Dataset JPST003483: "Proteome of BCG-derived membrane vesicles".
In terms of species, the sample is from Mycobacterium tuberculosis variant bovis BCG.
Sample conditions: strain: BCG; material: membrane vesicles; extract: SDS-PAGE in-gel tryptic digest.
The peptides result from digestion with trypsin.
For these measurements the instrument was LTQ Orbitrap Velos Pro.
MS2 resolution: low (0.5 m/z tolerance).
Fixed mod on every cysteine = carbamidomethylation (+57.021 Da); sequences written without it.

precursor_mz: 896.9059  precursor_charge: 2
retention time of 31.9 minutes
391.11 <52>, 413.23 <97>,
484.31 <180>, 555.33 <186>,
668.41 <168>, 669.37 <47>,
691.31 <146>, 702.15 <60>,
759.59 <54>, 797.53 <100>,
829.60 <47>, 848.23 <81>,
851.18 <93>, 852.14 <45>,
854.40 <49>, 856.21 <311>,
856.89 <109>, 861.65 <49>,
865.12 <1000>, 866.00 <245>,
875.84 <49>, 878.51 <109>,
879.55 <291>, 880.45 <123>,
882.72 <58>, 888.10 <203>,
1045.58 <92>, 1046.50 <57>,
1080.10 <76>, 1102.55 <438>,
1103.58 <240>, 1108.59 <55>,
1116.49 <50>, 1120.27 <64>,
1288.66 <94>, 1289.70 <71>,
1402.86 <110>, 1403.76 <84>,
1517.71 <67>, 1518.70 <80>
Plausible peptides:
- M(ox)QDNWGFTELAAHTR - 99%
PTMs: oxidation on M1
Elemental formula: C77H113N23O25S
Calculated mass: 1791.7999 Da
Intensity explained: 44%
Bond coverage: 9 of 14
Protein match: Bacterioferritin BfrA (bfr, P9WPQ9)
Residues: 31-45
Protein's organism: Mycobacterium tuberculosis
Measured neutral mass: 1791.797 Da
Residues the ladder does not order: M1-D3, F7-T8, H13-R15
Fragment annotation:
391.11 <52> = b_3, 413.23 <97> = y_3,
484.31 <180> = y_4, 555.33 <186> = y_5,
668.41 <168> = y_6, 669.37 <47> = y_6 M+1,
691.31 <146> = b_5, 702.15 <60> = y_12++,
759.59 <54> = ?, 797.53 <100> = y_7,
829.60 <47> = ?, 848.23 <81> = ?,
851.18 <93> = ?, 852.14 <45> = ?,
854.40 <49> = ?, 856.21 <311> = ?,
856.89 <109> = ?, 861.65 <49> = ?,
865.12 <1000> = ?, 866.00 <245> = ?,
875.84 <49> = ?, 878.51 <109> = ?,
879.55 <291> = ?, 880.45 <123> = ?,
882.72 <58> = ?, 888.10 <203> = precursor-H2O++,
1045.58 <92> = y_9, 1046.50 <57> = y_9 M+1,
1080.10 <76> = ?, 1102.55 <438> = y_10,
1103.58 <240> = y_10 M+1, 1108.59 <55> = ?,
1116.49 <50> = ?, 1120.27 <64> = ?,
1288.66 <94> = y_11, 1289.70 <71> = y_11 M+1,
1402.86 <110> = y_12, 1403.76 <84> = y_12 M+1,
1517.71 <67> = ?, 1518.70 <80> = ?